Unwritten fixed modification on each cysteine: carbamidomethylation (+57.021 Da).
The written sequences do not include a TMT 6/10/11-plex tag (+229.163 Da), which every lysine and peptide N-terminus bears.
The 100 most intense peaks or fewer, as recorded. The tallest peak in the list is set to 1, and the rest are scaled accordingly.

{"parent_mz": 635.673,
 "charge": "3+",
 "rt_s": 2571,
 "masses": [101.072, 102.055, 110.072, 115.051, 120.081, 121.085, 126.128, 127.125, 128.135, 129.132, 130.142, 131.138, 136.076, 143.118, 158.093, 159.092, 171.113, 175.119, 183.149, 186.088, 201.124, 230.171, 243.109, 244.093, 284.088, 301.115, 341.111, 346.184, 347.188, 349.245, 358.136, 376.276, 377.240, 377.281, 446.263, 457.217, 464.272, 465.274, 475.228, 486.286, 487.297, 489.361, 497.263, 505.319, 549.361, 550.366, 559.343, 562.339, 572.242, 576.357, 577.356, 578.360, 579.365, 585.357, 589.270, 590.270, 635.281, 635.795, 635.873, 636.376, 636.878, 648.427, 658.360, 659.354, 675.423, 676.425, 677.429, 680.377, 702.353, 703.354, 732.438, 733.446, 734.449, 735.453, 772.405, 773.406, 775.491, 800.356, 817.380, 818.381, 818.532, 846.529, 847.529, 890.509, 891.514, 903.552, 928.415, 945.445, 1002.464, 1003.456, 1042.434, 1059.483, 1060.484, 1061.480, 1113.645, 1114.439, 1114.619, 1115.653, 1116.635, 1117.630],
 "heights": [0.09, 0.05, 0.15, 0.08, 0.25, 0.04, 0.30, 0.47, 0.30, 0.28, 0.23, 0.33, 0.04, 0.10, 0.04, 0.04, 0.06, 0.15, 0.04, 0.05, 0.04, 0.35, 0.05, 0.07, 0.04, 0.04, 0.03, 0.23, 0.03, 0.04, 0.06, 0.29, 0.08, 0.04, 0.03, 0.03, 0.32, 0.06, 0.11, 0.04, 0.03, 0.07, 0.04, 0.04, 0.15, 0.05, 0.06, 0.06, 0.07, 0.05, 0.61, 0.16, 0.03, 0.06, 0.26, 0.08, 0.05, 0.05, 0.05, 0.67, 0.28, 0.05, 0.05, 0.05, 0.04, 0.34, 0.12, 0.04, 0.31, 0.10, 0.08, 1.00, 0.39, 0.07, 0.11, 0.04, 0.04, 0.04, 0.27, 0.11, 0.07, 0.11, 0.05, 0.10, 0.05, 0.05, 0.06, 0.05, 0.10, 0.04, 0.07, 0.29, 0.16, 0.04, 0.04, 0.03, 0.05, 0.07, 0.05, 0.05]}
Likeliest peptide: FSLVGIGGQDLNEGNR [secure, 99%]
Calculated monoisotopic mass: 1903.9955 Da | Matched intensity: 75% | From protein: Plastin-2 (LCP1, P13796) | Location: 473-488 | Organism: Homo sapiens | Observed mass: 1903.997 Da | Residues the ladder does not order: G14-N15
Peak identities:
175.119,y1
346.184,y3
475.228,y4
589.270,y5
702.353,y6
817.380,y7
945.445,y8
1002.464,y9
1059.483,y10
377.240,b1
464.272,b2
577.356,b3
676.425,b4
733.446,b5
846.529,b6
903.552,b7
158.093,y1-NH3
457.217,y4-H2O
572.242,y5-NH3
800.356,y7-NH3
928.415,y8-NH3
446.263,b2-H2O
559.343,b3-H2O
349.245,a1
549.361,a3
648.427,a4
818.532,a6
115.051,internal GG
143.118,internal GI-CO
171.113,internal GI
186.088,internal GQ
201.124,internal SL
243.109,internal GGQ
244.093,internal QD
301.115,internal GQD
358.136,internal GGQD
101.072,imm(Q)
102.055,imm(E)
120.081,imm(F)
230.171,intact tag
126.128,tag reporter
127.125,tag reporter
128.135,tag reporter
129.132,tag reporter
130.142,tag reporter
131.138,tag reporter
121.085,imm(F)+i
347.188,y3+i
465.274,b2+i
550.366,a3+i
578.360,b3+i
579.365,b3+2i
590.270,y5+i
677.429,b4+i
703.354,y6+i
734.449,b5+i
735.453,b5+2i
818.381,y7+i
847.529,b6+i
1060.484,y10+i
1061.480,y10+2i

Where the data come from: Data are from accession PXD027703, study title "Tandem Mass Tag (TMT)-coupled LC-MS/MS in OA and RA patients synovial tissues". Sample organism: Homo sapiens. Recorded for this sample: run type: fraction series; material: synovial tissue; mixed groups: rheumatoid arthritis pools and osteoarthritis pools; extract: high pH reversed-phase peptide fraction. Proteins were subjected to digestion with trypsin. The spectra come from Q Exactive, and fragmentation was by HCD.